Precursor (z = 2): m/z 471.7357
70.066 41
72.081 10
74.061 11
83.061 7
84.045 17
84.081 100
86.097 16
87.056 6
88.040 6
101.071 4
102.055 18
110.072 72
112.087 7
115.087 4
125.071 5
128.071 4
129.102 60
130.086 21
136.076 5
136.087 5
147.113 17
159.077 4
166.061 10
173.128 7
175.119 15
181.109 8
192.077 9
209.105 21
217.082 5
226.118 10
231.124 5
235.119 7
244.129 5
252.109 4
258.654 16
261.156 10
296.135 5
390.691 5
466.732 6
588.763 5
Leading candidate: AHSIASDNK, secure
Modifications: none; Monoisotopic mass: 941.4567 Da; Precursor mass error: +0.2 ppm; Explained intensity: 58%; Cleavages seen: 4 of 8; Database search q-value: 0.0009; Source protein: Serine/threonine-protein kinase HRK1 (HRK1, Q08732); Location: 659-667; Species: Saccharomyces cerevisiae; Order taken from the database: A1-H2, I4-D7
Fragment matches:
70.066 41 none
72.081 10 none
74.061 11 none
83.061 7 none
84.045 17 none
84.081 100 imm. K-NH3
86.097 16 imm. L/I
87.056 6 imm. N
88.040 6 imm. D
101.071 4 none
102.055 18 none
110.072 72 imm. H
112.087 7 none
115.087 4 none
125.071 5 none
128.071 4 none
129.102 60 y1-H2O
130.086 21 y1-NH3
136.076 5 none
136.087 5 none
147.113 17 y1
159.077 4 none
166.061 10 none
173.128 7 none
175.119 15 none
181.109 8 a2
192.077 9 none
209.105 21 b2
217.082 5 none
226.118 10 none
231.124 5 none
235.119 7 none
244.129 5 y2-NH3
252.109 4 none
258.654 16 none
261.156 10 y2
296.135 5 b3
390.691 5 none
466.732 6 none
588.763 5 none

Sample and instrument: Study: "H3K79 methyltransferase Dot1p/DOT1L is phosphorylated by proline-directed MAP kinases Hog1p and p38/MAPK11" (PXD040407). Organism(s): Saccharomyces cerevisiae. Conditions of this sample: material: purified Dot1p protein (gel band). The digestion used trypsin. The peptides were measured on Q Exactive HF.